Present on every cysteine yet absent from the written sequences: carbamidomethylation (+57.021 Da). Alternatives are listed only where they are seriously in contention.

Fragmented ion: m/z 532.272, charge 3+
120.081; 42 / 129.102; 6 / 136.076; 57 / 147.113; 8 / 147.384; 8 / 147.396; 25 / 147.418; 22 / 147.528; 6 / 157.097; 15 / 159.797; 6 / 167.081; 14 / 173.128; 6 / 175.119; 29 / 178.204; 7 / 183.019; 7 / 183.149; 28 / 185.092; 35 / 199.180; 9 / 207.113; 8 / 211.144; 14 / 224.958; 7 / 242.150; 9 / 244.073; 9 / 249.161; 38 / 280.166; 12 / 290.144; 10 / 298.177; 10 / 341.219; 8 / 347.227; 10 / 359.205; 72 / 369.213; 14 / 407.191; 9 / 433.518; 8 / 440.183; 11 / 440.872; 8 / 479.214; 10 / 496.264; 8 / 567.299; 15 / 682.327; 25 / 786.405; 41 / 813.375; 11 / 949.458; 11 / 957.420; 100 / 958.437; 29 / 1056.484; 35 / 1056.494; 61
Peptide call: PSIAAVVGSMDAHPSR (near certain, 99%)
Formula: C67H111N21O22S
Calculated mass: 1593.7933 Da
Explained intensity: 46%
Bonds covered: 11 of 15
Measured neutral mass: 1593.794 Da
Residues the ladder does not order: P1-S2, A5-V6, G8-S9, P14-S15
Ions assigned:
120.081; 42 [?] / 129.102; 6 [?] / 136.076; 57 [?] / 147.113; 8 [?] / 147.384; 8 [?] / 147.396; 25 [?] / 147.418; 22 [?] / 147.528; 6 [?] / 157.097; 15 [a2] / 159.797; 6 [?] / 167.081; 14 [b2-H2O] / 173.128; 6 [?] / 175.119; 29 [y1] / 178.204; 7 [?] / 183.019; 7 [?] / 183.149; 28 [?] / 185.092; 35 [b2] / 199.180; 9 [?] / 207.113; 8 [?] / 211.144; 14 [?] / 224.958; 7 [?] / 242.150; 9 [int. AAV] / 244.073; 9 [?] / 249.161; 38 [?] / 280.166; 12 [b3-H2O] / 290.144; 10 [?] / 298.177; 10 [b3] / 341.219; 8 [a4] / 347.227; 10 [?] / 359.205; 72 [y3] / 369.213; 14 [b4] / 407.191; 9 [y7^2] / 433.518; 8 [?] / 440.183; 11 [?] / 440.872; 8 [?] / 479.214; 10 [y9^2] / 496.264; 8 [y4] / 567.299; 15 [y5] / 682.327; 25 [y6] / 786.405; 41 [?] / 813.375; 11 [y7] / 949.458; 11 [?] / 957.420; 100 [y9] / 958.437; 29 [?] / 1056.484; 35 [y10] / 1056.494; 61 [?]

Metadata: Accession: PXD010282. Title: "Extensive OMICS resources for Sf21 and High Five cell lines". Species listed for the study: Spodoptera frugiperda and Trichoplusia ni. Sample conditions: strain: High Five; material: cells; extract: tryptic peptides, high pH reversed-phase prefractionated; method: MaxQuant Andromeda peak list, HCD FTMS. The proteins were cleaved with trypsin. Peaks come from MaxQuant's processed lists, in which most multiply charged fragments are given as 1+.